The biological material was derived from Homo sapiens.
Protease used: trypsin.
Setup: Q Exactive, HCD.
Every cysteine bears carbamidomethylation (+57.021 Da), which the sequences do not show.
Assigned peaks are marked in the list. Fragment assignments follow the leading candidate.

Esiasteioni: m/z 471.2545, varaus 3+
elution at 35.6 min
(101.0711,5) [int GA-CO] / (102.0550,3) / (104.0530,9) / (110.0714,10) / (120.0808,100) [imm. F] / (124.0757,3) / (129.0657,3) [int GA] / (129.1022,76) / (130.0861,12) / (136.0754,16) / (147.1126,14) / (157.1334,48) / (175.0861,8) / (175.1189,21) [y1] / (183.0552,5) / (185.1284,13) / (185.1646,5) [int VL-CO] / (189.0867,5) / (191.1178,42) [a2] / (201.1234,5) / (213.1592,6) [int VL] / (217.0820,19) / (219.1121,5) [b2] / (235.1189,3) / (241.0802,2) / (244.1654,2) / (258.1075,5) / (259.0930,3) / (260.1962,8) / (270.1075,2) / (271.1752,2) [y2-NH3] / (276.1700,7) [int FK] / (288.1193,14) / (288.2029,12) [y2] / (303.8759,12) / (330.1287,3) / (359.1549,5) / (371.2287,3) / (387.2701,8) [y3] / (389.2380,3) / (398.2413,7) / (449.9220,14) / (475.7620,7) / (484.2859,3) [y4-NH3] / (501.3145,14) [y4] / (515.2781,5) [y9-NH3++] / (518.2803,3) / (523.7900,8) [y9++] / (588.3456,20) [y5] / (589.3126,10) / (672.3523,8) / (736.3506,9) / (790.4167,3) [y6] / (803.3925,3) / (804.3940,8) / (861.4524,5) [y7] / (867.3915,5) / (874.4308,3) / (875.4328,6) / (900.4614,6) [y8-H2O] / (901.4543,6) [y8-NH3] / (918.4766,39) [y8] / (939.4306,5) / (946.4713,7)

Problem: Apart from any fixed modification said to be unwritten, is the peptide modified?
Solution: Yes - oxidation on W7.

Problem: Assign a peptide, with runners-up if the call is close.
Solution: AFFKGAW(ox)SNVLR
ID confidence: 90%